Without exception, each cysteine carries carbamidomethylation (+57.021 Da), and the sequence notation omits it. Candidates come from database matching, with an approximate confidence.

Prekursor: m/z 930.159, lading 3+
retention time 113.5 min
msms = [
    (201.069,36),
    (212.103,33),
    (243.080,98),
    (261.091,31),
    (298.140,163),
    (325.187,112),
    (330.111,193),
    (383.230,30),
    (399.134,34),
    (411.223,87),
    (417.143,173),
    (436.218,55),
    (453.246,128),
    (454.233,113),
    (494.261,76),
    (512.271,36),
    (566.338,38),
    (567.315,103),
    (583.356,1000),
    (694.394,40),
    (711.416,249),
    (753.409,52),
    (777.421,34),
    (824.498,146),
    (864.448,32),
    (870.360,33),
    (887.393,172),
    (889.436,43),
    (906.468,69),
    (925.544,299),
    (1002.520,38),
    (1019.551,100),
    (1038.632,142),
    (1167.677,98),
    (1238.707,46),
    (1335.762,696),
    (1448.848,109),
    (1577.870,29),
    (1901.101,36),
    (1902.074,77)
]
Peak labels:
ion	m/z
y5	583.356
y6	711.416
y7	824.498
y8	925.544
y9	1038.632
y10	1167.677
y11	1238.707
y12	1335.762
y13	1448.848
y17	1902.074
b2	261.091
b8	887.393
y6-17	694.394
b2-18	243.080
b3-18	330.111
b4-18	417.143
b8-17	870.360
internal-PN	212.103
internal-PAE	298.140
internal-PLN	325.187
internal-ELPA	411.223
internal-PLNQ	453.246
internal-PNLE	454.233
internal-PAEIT	512.271
internal-PNLEL	567.315
Proposed sequence: [Acetyl]-SMSSPLNQPNLELPAEITLQPPLTR, very strong
Chemical formula: C122H202N32O40S
Calculated mass: 2787.4477 Da
Backbone bonds with an ion: 11 of 24
Source protein: Carboxymethylenebutenolidase (SMACR_07279, A0A8S8ZN25)
Position in protein: 2-26
Species: Sordaria macrospora

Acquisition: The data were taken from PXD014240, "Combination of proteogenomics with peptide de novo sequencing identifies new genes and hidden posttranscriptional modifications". The sample comes from Sordaria macrospora. Sample conditions: strain: R19027 (wild type); genotype: wild type; genome: PRJNA391581; material: mycelium; time: 7 days; medium: BMM liquid medium; method: trypsin digestion, pH 8. The peptides come from proteins digested with trypsin.